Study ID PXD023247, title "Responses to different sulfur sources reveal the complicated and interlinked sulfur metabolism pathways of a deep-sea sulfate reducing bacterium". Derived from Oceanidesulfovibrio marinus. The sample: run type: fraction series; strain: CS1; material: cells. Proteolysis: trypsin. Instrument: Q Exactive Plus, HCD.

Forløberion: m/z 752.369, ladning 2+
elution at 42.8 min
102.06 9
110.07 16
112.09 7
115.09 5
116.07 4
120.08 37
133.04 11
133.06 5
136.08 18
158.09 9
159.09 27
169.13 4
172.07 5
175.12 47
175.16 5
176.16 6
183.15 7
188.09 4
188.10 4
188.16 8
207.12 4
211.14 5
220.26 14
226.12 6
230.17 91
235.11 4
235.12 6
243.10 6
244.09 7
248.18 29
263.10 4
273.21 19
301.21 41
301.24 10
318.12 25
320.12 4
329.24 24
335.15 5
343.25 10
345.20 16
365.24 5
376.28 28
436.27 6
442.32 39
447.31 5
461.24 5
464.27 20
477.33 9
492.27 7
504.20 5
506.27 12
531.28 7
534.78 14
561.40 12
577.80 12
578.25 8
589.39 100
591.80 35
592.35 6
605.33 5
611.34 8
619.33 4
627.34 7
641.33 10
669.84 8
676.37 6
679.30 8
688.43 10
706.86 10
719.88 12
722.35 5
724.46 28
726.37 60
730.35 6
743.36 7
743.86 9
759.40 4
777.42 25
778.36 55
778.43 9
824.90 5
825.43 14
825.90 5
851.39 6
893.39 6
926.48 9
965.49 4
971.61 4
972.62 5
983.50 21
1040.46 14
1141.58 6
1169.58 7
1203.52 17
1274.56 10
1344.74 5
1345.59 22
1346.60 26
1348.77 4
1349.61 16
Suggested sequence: [TMT6plex]-AYFDVTGWC[Carbamidomethyl]R
Match probability: 99%
PTMs: a TMT 6/10/11-plex tag on the N-terminus and carbamidomethylation on C9
Monoisotopic mass: 1502.7179 Da
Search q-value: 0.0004
Specificity: one end was not made by the enzyme
Order not fixed by the main ion series: none
Identified fragments:
y1 175.12
y2 335.15
y4 578.25
y5 679.30
y6 778.36
y7 893.39
y8 1040.46
y9 1203.52
b1 301.21
b2 464.27
b3 611.34
b4 726.37
b5 825.43
b6 926.48
b7 983.50
b8 1169.58
y1-NH3 158.09
y2-NH3 318.12
y3-NH3 504.20
b7-H2O 965.49
a1 273.21
a2 436.27
a8 1141.58
prec-H2O 2+ 743.36
immonium R-NH3 112.09
immonium F 120.08
immonium C(cam) 133.04
immonium Y 136.08
immonium W 159.09
cleaved tag 230.17
prec-H2O 2+ iso1 743.86